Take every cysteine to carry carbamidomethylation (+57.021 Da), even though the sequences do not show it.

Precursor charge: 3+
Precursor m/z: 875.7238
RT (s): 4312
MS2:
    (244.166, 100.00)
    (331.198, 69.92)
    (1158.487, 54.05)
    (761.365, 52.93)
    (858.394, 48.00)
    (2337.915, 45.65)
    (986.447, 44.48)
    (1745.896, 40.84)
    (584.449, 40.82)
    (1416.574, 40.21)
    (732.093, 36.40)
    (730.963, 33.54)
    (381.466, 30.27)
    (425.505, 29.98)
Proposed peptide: SK[Lactyl]DHFGLEGDEESTM[Oxidation]LEDSVSPK [40%] / none of these [60%]
Measured neutral mass: 2624.150 Da
Fragment matches:
y2	244.166
y3	331.198
y7	761.365
b8	986.447
b10	1158.487
b12	1416.574

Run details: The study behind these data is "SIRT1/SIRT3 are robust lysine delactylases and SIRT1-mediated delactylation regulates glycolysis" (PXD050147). The sample was sourced from Homo sapiens. The sample: strain: HepG2; material: cells; health: hepatoblastoma; genotype: SIRT1 knockout; extract: lysine lactylation peptide enrichment (pan anti-Kla). The peptides result from digestion with trypsin. Mass spectrometer Q Exactive HF, fragmentation HCD.